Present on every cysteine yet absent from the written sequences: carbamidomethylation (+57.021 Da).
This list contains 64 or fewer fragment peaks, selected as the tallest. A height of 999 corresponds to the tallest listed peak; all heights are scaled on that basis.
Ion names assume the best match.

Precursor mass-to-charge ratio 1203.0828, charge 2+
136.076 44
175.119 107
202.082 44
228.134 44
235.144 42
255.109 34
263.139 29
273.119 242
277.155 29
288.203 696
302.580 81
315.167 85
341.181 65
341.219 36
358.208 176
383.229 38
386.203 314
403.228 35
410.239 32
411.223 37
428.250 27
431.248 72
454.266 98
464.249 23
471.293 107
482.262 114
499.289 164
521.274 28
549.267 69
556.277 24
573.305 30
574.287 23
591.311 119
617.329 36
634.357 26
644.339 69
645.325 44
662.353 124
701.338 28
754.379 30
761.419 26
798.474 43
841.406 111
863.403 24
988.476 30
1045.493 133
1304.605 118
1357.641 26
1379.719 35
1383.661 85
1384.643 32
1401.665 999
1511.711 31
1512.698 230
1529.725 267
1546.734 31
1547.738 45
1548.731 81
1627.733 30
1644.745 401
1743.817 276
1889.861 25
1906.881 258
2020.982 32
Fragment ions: 175.119 y1 +R, 288.203 y2 +L, 403.228 y3 +D, 591.311 y5 +ST, 754.379 y6 +Y, 841.406 y7 +S, 988.476 y8 +F, 1045.493 y9 +G, 1304.605 y12 +TGT, 1401.665 y13 +P, 701.338 y13^2, 1529.725 y14 +Q, 1644.745 y15 +D, 1743.817 y16 +V, 1906.881 y17 +Y, 273.119 b3 +ASN, 386.203 b4 +L, 499.289 b5 +L, 662.353 b6 +Y, 761.419 b7 +V, 573.305 y5-H2O, 574.287 y5-NH3, 1383.661 y13-H2O, 1384.643 y13-NH3, 1511.711 y14-H2O, 1512.698 y14-NH3, 1627.733 y15-NH3, 863.403 y16-H2O^2, 1889.861 y17-NH3, 255.109 b3-H2O, 482.262 b5-NH3, 644.339 b6-H2O, 645.325 b6-NH3, 1547.738 b15-NH3, 358.208 a4, 471.293 a5, 634.357 a6, 202.082 internal-SN, 228.134 internal-NL, 235.144 internal-YV-CO, 263.139 internal-YV, 277.155 internal-LY, 315.167 internal-SNL, 341.219 internal-NLL, 428.250 internal-SNLL, 136.076 immonium Y, 1548.731 b15-NH3 13C
Call: ASNLLYVDQPTGTGFSYSTDLR
Confidence: almost certain
Modified residues: none; Elemental formula: C106H161N27O37; Calculated monoisotopic mass: 2404.1547 Da; Precursor error: -1.5 ppm; Explained intensity: 89%; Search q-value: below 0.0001; Protein match: Carboxypeptidase (KK1_029348, A0A151S285); Position in protein: 160-181; Species: Cajanus cajan; Residues whose order the peaks leave open: A1-N3, T11-T13, S18-T19

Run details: In terms of species, the sample is from Cajanus cajan. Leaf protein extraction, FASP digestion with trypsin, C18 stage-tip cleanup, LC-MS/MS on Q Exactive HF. Sample details: material: leaf. The peptides result from digestion with trypsin. The data come from Q Exactive HF.